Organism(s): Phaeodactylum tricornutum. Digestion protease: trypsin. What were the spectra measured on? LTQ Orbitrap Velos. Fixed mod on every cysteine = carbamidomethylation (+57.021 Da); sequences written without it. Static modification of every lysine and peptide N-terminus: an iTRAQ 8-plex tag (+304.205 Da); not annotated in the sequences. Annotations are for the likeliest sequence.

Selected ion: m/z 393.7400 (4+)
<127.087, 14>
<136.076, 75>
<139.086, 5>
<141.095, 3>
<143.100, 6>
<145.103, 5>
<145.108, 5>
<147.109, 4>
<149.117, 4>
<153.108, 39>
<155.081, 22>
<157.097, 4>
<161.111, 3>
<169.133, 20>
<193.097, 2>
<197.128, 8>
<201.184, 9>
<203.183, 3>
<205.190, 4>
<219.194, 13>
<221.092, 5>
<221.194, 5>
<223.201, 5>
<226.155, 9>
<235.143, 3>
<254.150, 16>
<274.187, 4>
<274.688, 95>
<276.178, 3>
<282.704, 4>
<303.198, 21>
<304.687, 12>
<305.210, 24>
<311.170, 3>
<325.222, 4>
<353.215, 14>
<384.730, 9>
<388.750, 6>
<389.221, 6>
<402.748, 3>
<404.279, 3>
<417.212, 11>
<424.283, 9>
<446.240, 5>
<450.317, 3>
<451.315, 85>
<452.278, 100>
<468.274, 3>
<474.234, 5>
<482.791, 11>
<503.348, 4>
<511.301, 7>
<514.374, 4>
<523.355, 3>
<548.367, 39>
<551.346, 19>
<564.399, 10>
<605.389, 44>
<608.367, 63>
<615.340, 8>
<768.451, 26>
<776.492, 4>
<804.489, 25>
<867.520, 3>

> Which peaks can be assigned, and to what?
y_1 451.315 | y_2 548.367 | y_2^2 274.688 | y_3 605.389 | y_3^2 303.198 | y_4 768.451 | y_4^2 384.730 | y_5 867.520 | y_6^2 482.791 | y_7^2 511.301 | b_1 452.278 | b_2 551.346 | b_3 608.367 | b_5 804.489 | a_1 424.283 | a_2 523.355 | a_5 776.492 | int GP-28 127.087 | int GP 155.081 | int VG 157.097 | int PV-28 169.133 | int YG-28 193.097 | int PV 197.128 | int YG 221.092 | int VGP 254.150 | int VGPV 353.215 | int GPVY 417.212 | Imm-Y 136.076 | tag ion 305.210

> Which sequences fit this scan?
FVGPVYGPK [almost certain, 99%]

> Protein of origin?
Carbamate kinase (PHATRDRAFT_24238, B7GEM7), residues 117 to 125.

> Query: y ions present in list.
y1, y2, y3, y4, y5, y6 and y7.

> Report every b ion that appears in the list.
b1, b2, b3 and b5.